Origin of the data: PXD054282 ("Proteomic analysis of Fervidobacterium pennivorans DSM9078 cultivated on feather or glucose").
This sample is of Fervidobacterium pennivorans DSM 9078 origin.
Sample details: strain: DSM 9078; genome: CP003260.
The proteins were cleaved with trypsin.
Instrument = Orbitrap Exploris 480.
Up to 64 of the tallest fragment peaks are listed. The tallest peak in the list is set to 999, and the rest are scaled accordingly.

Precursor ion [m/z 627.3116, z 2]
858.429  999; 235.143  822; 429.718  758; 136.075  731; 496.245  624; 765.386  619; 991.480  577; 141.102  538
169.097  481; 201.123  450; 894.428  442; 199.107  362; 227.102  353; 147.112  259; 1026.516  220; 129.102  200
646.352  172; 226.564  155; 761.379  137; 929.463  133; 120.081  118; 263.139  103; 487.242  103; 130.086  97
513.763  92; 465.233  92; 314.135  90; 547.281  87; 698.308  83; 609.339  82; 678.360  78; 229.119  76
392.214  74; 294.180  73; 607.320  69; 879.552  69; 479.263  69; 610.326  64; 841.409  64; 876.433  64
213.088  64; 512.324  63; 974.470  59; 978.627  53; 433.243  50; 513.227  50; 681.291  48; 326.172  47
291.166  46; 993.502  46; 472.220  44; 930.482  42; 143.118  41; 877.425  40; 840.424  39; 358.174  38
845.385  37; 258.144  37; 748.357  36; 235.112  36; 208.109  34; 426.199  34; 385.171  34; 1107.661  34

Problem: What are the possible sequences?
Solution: YVPESAQNAFK 99%

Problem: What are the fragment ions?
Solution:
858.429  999 [?]; 235.143  822 [a2]; 429.718  758 [?]; 136.075  731 [immonium Y]; 496.245  624 [y9^2]; 765.386  619 [y7]; 991.480  577 [y9]; 141.102  538 [?]
169.097  481 [?]; 201.123  450 [?]; 894.428  442 [y8]; 199.107  362 [int PE-CO]; 227.102  353 [int PE]; 147.112  259 [y1]; 1026.516  220 [?]; 129.102  200 [y1-H2O]
646.352  172 [?]; 226.564  155 [?]; 761.379  137 [?]; 929.463  133 [?]; 120.081  118 [immonium F]; 263.139  103 [b2]; 487.242  103 [y9-H2O^2]; 130.086  97 [y1-NH3]
513.763  92 [?]; 465.233  92 [?]; 314.135  90 [int PES]; 547.281  87 [?]; 698.308  83 [?]; 609.339  82 [?]; 678.360  78 [y6]; 229.119  76 [?]
392.214  74 [?]; 294.180  73 [y2]; 607.320  69 [y5]; 879.552  69 [?]; 479.263  69 [y4]; 610.326  64 [?]; 841.409  64 [?]; 876.433  64 [?]
213.088  64 [?]; 512.324  63 [?]; 974.470  59 [?]; 978.627  53 [?]; 433.243  50 [?]; 513.227  50 [int PESAQ]; 681.291  48 [?]; 326.172  47 [?]
291.166  46 [?]; 993.502  46 [?]; 472.220  44 [?]; 930.482  42 [?]; 143.118  41 [?]; 877.425  40 [?]; 840.424  39 [?]; 358.174  38 [?]
845.385  37 [?]; 258.144  37 [?]; 748.357  36 [y7-NH3]; 235.112  36 [?]; 208.109  34 [?]; 426.199  34 [?]; 385.171  34 [int PESA]; 1107.661  34 [?]
Probable co-eluting peptide: DIPAPDVNTNAK (2+, m/z 627.82): b2 (229.119), b3 (326.172), y4 (433.243), y5 (547.281), y6 (646.352), y7 (761.379), y8 (858.429), y9 (929.463), y10 (1026.516)